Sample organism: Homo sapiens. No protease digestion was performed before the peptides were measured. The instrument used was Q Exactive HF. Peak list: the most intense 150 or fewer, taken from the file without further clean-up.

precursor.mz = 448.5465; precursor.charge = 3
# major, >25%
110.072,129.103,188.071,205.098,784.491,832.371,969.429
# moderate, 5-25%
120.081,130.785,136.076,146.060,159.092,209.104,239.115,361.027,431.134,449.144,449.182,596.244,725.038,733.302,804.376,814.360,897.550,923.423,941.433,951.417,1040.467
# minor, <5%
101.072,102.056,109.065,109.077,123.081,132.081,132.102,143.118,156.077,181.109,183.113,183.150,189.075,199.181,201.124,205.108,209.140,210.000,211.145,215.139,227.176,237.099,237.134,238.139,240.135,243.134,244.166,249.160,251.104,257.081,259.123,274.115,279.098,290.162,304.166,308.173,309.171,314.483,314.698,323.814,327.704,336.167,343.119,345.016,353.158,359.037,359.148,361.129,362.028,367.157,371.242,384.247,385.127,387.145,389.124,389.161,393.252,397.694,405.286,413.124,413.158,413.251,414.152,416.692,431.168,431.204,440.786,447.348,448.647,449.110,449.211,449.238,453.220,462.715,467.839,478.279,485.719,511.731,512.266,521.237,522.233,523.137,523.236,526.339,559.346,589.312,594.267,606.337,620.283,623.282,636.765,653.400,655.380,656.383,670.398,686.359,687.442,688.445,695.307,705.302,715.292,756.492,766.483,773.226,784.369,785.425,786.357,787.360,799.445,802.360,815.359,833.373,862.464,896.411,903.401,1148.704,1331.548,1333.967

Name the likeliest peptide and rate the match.
* HTNQDHVHAVW (firm, 99%)

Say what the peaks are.
101.072 [imm. Q]; 110.072 [imm. H]; 159.092 [imm. W]; 205.098 [y1]; 239.115 [b2]; 304.166 [y2]; 308.173 [internal VHA]; 353.158 [b3]; 367.157 [b6^2]; 416.692 [b7^2]; 511.731 [b9-H2O^2]; 512.266 [y4]; 596.244 [b5]; 715.292 [b6-H2O]; 733.302 [b6]; 804.376 [a7]; 814.360 [b7-H2O]; 815.359 [b7-H2O M+1]; 832.371 [b7]; 833.373 [b7 M+1]; 941.433 [a8]; 951.417 [b8-H2O]; 969.429 [b8]; 1040.467 [b9]

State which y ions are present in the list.
y1, y2 and y4.

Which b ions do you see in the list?
b2, b3, b5, b6, b7, b8 and b9.

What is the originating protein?
Transcription termination factor 2 (TTF2, Q9UNY4), residues 526 to 536.